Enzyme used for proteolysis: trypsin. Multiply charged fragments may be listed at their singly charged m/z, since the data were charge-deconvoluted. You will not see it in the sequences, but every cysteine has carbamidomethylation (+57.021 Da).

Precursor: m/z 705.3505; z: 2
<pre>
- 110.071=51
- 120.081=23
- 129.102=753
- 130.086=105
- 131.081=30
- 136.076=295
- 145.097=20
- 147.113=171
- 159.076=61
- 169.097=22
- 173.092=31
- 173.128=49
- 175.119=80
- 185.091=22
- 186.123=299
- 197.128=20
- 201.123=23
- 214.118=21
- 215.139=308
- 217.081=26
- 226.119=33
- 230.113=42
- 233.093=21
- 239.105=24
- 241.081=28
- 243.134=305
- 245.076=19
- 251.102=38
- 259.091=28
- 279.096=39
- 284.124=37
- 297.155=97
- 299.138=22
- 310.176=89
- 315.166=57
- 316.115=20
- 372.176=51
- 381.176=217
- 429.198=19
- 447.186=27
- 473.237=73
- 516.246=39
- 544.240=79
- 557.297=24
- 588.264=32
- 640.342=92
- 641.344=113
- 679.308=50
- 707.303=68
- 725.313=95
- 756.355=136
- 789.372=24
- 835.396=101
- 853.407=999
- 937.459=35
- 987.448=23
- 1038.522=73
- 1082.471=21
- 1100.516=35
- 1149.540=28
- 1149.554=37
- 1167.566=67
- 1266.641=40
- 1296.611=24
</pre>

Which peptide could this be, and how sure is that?
LEEGKPPADYYK
How sure: firm, 99%

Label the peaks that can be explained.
[(853.407, "y7"), (129.102, "y1-H2O"), (215.139, "a2"), (243.134, "b2"), (186.123, "GK internal"), (136.076, "imm(Y)"), (381.176, "PPAD internal"), (147.113, "y1"), (756.355, "y6"), (130.086, "y1-NH3"), (835.396, "y7-H2O"), (297.155, "EGK-H2O internal"), (310.176, "y2"), (544.240, "PPADY internal"), (473.237, "y3"), (1038.522, "y9"), (707.303, "PPADYY internal"), (1167.566, "y10"), (315.166, "EGK internal"), (372.176, "b3"), (279.096, "DY internal"), (251.102, "DY-CO internal"), (1149.554, "y10-H2O"), (284.124, "PAD internal"), (937.459, "b9"), (1100.516, "b10"), (588.264, "y4"), (241.081, "EE-H2O internal"), (259.091, "EE internal"), (447.186, "PADY internal"), (1296.611, "y11"), (557.297, "b5"), (169.097, "PA internal"), (316.115, "EEG internal"), (429.198, "b4")]

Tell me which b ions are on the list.
b2, b3, b4, b5, b9 and b10.